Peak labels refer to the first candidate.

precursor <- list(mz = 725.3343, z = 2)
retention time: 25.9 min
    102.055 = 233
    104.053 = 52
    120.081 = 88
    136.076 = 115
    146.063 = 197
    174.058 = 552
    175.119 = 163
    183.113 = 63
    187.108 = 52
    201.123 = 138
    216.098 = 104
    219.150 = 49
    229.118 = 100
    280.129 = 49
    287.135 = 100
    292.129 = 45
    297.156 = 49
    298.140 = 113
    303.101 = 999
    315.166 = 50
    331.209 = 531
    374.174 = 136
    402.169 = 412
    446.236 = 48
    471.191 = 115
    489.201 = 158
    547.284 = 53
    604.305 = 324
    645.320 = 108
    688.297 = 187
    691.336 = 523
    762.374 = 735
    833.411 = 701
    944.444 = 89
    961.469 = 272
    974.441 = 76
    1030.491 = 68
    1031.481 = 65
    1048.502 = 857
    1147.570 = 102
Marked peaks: 175.119 = y1 +R; 331.209 = y3 +GV; 446.236 = y4 +D; 547.284 = y5 +T; 604.305 = y6 +G; 691.336 = y7 +S; 762.374 = y8 +A; 833.411 = y9 +A; 961.469 = y10 +Q; 1048.502 = y11 +S; 1147.570 = y12 +V; 174.058 = b1 +[Acetyl]-M; 303.101 = b2 +E; 402.169 = b3 +V; 489.201 = b4 +S; 688.297 = b6 +QA; 944.444 = y10-NH3; 1030.491 = y11-H2O; 1031.481 = y11-NH3; 471.191 = b4-H2O; 146.063 = a1; 374.174 = a3; 187.108 = internal-VS; 201.123 = internal-EV-CO; 216.098 = internal-SQ; 229.118 = internal-EV; 287.135 = internal-SQA; 297.156 = internal-VSQ-H2O; 315.166 = internal-VSQ; 102.055 = E immonium; 104.053 = M immonium
Proposed peptides: {"[Acetyl]-MEVSQAASGTDGVR": 0.99}
Calculated monoisotopic mass: 1448.6566 Da
Precursor error: -1.7 ppm
Matched intensity: 92%
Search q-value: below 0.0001
Neutral mass: 1448.654 Da
Order not shown by the fragments: G12-V13

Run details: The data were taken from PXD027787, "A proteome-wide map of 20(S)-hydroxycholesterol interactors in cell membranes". Derived from Mus musculus. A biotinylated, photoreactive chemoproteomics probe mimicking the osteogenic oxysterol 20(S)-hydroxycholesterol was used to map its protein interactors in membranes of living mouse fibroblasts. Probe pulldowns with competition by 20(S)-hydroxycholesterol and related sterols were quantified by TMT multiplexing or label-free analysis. Experimental condition: strain: NIH3T3; material: cell lysate; extract: biotinylated 20(S)-hydroxycholesterol probe pulldown. Protease: trypsin. Peptides were fragmented with HCD.